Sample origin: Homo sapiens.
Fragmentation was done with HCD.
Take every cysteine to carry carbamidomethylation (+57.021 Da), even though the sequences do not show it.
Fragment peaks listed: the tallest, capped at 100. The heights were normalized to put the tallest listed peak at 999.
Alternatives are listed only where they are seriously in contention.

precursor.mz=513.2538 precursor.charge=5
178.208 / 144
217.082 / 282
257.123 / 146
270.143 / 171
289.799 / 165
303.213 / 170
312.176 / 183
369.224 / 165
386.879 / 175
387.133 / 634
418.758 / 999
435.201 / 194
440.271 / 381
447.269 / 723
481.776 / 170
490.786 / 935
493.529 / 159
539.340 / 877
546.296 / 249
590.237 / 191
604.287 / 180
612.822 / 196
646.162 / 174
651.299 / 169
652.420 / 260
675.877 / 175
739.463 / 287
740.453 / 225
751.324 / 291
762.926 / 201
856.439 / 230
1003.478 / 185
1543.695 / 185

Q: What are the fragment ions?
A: internal ES at 217.082; b2 at 257.123; y2 at 303.213; b3-NH3 at 387.133; y7²⁺ at 418.758; y3 at 440.271; y8²⁺ at 447.269; y9-H2O²⁺ at 481.776; y9²⁺ at 490.786; y4 at 539.340; y10-H2O²⁺ at 546.296; b4 at 590.237; y11²⁺ at 612.822; y5 at 652.420; y6 at 739.463

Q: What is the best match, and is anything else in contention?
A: QQM[Oxidation]WISKQEYDESGPSIVHRK
Confidence in the match: near certain